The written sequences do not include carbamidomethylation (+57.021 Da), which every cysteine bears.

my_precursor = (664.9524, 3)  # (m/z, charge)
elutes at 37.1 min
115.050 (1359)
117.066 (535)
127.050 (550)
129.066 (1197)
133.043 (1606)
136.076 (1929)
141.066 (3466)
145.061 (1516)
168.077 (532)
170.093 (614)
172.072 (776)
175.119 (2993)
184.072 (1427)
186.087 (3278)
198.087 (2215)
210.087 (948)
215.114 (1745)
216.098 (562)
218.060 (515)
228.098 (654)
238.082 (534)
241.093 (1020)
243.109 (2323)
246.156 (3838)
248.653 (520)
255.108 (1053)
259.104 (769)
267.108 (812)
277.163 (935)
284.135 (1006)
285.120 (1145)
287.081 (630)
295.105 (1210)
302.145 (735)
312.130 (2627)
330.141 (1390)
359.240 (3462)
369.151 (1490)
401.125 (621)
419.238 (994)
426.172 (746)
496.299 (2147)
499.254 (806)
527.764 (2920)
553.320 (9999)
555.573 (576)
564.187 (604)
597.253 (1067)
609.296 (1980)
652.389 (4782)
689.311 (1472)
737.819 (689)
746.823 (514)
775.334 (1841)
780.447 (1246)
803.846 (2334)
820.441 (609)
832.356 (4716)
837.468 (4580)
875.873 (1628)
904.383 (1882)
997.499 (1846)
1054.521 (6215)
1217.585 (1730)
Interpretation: GGAGSGGGS(fo)CYGCGQVGHLAR - 0.90
Theoretical neutral mass: 1991.8326 Da; Precursor mass error: +1.4 ppm; Cleavages seen: 19 of 20; Protein: Zinc knuckle domain protein (A0A0F7SHP6); Organism: Phaffia rhodozyma; Order not fixed by the main ion series: none
Peak labels: 115.050 -> b2, 117.066 -> internal GS-CO, 127.050 -> internal GS-H2O, 129.066 -> internal GA, 133.043 -> imm. C(cam), 136.076 -> imm. Y, 145.061 -> internal GS, 168.077 -> b3-H2O, 172.072 -> internal GGG, 175.119 -> y1, 186.087 -> b3, 198.087 -> internal AGS-H2O, 215.114 -> a4, 216.098 -> internal AGS, 218.060 -> internal GC, 243.109 -> b4, 246.156 -> y2, 248.653 -> y4^2, 259.104 -> internal GSGG, 277.163 -> y5^2, 302.145 -> a5, 312.130 -> b5-H2O, 330.141 -> b5, 359.240 -> y3, 369.151 -> b6-H2O, 419.238 -> y8^2, 426.172 -> b7-H2O, 496.299 -> y4, 499.254 -> y9^2, 527.764 -> y10^2, 553.320 -> y5, 609.296 -> y11^2, 652.389 -> y6, 689.311 -> y12^2, 737.819 -> y13-H2O^2, 746.823 -> y13^2, 775.334 -> y14^2, 780.447 -> y7, 803.846 -> y15^2, 820.441 -> y8-NH3, 832.356 -> y16^2, 837.468 -> y8, 875.873 -> y17^2, 904.383 -> y18^2, 997.499 -> y9, 1054.521 -> y10, 1217.585 -> y11

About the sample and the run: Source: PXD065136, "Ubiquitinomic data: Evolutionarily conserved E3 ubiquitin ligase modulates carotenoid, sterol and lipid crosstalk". Species: Phaffia rhodozyma. The sample: strain: CBS 6938; material: cells; time: 12 h culture; extract: K-ε-GG ubiquitin remnant peptide enrichment. Proteolysis was carried out with trypsin. The instrument in this experiment was Q Exactive HF-X; ions were fragmented by HCD.